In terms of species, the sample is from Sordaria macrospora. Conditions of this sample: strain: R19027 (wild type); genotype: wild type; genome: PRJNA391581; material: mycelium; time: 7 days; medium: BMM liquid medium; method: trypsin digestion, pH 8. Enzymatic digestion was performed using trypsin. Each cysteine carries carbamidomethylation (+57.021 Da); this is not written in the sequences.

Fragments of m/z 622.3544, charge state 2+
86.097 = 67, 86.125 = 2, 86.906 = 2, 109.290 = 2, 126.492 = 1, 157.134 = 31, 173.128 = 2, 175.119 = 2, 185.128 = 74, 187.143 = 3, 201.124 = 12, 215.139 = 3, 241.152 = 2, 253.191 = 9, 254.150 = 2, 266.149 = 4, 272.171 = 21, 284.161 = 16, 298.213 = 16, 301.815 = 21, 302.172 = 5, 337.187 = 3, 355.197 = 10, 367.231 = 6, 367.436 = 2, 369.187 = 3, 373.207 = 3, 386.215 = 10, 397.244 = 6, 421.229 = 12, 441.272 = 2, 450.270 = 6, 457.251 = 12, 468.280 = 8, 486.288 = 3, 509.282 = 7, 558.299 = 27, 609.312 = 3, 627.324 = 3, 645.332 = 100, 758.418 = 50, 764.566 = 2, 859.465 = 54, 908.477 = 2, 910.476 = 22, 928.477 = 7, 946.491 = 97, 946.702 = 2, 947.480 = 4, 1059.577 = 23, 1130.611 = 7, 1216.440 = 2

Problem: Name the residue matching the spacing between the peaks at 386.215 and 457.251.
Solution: Here the gap is 71.036, a match for alanine (A) with its residue mass of 71.037.

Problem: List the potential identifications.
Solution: LALSTLSTANPR, high, 99%

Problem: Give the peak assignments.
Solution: {"175.119": "y1", "272.171": "y2", "386.215": "y3", "457.251": "y4", "558.299": "y5", "645.332": "y6", "758.418": "y7", "859.465": "y8", "946.491": "y9", "1059.577": "y10", "1130.611": "y11", "185.128": "b2", "298.213": "b3", "486.288": "b5", "369.187": "y3-NH3", "627.324": "y6-H2O", "421.229": "y8-H2O 2+", "928.477": "y9-H2O", "367.231": "b4-H2O", "468.280": "b5-H2O", "157.134": "a2", "173.128": "int(LS-CO)", "187.143": "int(TL-CO)", "201.124": "int(LS)", "215.139": "int(TL)", "284.161": "int(LST-H2O)", "302.172": "int(LST)", "373.207": "int(ALST)", "86.097": "imm. L/I"}

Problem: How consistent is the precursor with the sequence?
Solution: Calculated m/z: 622.3539; error: +0.8 ppm.